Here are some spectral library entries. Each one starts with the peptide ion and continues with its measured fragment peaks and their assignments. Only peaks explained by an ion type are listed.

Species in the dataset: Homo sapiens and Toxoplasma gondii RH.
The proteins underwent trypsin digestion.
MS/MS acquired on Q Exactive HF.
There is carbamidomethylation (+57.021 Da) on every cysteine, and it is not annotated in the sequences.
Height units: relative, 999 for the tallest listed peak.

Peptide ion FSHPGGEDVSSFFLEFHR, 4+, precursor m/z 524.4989
<pre>
110.07 -- 63 "Imm-H"
120.08 -- 334 "Imm-F"
155.08 -- 24 "internal PG"
175.12 -- 116 "y1"
207.11 -- 56 "a2"
225.10 -- 25 "internal SH"
233.17 -- 57 "internal FL-CO"
235.11 -- 26 "b2"
261.16 -- 37 "internal FL"
304.13 -- 56 "internal SSF-H2O"
312.18 -- 28 "y2"
322.14 -- 27 "internal SSF"
354.16 -- 51 "b3-H2O"
372.17 -- 65 "b3"
456.17 -- 167 "internal PGGED"
459.25 -- 290 "y3"
588.29 -- 574 "y4"
684.35 -- 90 "y5-NH3"
701.37 -- 999 "y5"
827.33 -- 614 "b8"
848.45 -- 777 "y6"
</pre>
Certainty: 0.99

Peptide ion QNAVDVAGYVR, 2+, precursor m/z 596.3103
<pre>
175.12 -- 51 "y1"
494.27 -- 117 "y4"
565.31 -- 211 "y5"
587.30 -- 140 "parent-H2O++"
664.38 -- 370 "y6"
779.41 -- 999 "y7"
878.48 -- 321 "y8"
949.51 -- 521 "y9"
1063.56 -- 183 "y10"
</pre>
Certainty: 0.99